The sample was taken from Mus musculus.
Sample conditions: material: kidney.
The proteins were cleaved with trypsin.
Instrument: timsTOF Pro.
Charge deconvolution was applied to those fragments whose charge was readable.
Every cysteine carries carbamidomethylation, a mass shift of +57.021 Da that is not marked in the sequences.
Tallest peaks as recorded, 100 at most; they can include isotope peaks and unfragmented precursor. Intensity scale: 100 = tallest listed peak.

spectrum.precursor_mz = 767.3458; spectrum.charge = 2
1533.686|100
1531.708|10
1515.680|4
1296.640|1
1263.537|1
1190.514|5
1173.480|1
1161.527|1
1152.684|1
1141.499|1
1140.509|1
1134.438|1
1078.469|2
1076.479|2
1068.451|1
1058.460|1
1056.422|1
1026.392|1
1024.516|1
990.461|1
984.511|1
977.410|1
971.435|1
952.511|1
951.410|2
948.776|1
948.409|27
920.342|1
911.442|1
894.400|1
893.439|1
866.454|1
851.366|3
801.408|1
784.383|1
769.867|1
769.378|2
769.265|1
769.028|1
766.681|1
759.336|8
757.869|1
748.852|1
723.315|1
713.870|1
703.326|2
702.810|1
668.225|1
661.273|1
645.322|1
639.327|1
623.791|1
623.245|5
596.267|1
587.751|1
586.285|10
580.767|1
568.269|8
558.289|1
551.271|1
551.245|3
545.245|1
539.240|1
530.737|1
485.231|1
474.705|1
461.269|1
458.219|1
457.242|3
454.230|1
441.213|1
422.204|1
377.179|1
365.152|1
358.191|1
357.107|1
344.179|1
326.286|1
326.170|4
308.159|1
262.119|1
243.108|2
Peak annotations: parent+ (1533.686), y8+ (948.409), b4+ (586.285), b4-H2O+ (568.269), y10+ (1190.514), y5+ (623.245), b2-H2O+ (326.170), internal-K(+86.04)NQ (457.242), y7+ (851.366), y9+ (1076.479), y10-NH3+ (1173.480), b3+ (458.219), y3+ (377.179), a4+ (558.289), y9-H2O+ (1058.460), y8++ (474.705), b7+ (911.442), b2+ (344.179), b7-H2O+ (893.439), internal-QPEV (454.230)
Likeliest peptide: EK(+86.04)NQPEVDMSDR
Reliability: highly likely
PTMs: hydroxyisobutyrylation on K2 | Molecular formula: C61H100N18O26S | Error: -0.4 ppm | Share of listed intensity explained: 71% | Source protein: Ras suppressor protein 1 (Rsu1, Q01730) | Residues: 14-25 | Protein's organism: Mus musculus | Order not shown by the fragments: E1-K2, E6-V7, D8-M9, S10-R12